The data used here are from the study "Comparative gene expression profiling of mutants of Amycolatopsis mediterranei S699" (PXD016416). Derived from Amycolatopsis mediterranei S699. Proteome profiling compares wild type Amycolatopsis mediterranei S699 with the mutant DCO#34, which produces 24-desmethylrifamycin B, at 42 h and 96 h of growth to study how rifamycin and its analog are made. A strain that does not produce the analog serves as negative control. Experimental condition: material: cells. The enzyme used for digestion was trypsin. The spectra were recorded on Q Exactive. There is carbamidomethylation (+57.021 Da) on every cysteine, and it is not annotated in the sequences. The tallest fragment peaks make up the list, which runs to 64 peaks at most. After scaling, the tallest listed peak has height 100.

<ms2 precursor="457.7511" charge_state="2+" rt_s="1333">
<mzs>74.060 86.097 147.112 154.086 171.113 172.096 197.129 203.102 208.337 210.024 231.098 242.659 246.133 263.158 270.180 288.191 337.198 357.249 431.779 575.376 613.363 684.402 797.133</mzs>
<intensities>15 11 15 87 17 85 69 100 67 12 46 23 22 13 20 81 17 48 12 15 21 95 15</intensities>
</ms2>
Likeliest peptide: TEAGAQPIK
Match probability: 0.99
Alternatives: -
Formula: C39H67N11O14 | Precursor error: +0.8 ppm | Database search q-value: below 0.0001 | Protein: ATP-dependent zinc metalloprotease FtsH (ftsH, A0A9R0UDY3) | Taxon: Amycolatopsis mediterranei | Order taken from the database: T1-E2, G4-Q6, P7-I8
Marked peaks: {"147.112": "y1", "357.249": "y3", "613.363": "y6", "684.402": "y7", "231.098": "b2", "74.060": "a1", "203.102": "a2", "86.097": "imm L/I"}